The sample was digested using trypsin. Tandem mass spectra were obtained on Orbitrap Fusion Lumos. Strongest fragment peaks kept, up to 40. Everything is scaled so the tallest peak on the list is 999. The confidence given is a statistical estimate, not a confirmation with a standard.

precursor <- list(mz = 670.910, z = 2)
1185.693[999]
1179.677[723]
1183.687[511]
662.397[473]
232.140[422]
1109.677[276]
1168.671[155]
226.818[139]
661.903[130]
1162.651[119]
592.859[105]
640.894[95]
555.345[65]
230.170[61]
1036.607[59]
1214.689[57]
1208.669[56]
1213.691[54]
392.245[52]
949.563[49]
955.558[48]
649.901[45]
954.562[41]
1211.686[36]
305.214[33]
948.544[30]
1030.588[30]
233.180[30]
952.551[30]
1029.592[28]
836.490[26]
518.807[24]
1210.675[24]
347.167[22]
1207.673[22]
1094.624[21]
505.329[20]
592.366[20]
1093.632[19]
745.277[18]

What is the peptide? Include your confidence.
- (tmtpro)-SLGK(tmtpro)DGR (probable, 90%)

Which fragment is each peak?
y2 232.140
intact tag 305.214
y3 347.167
b1 392.245
b2 505.329
b5++ 555.345
prec-H2O++ 661.903
prec-NH3++ 662.397
y5 836.490
b5 1109.677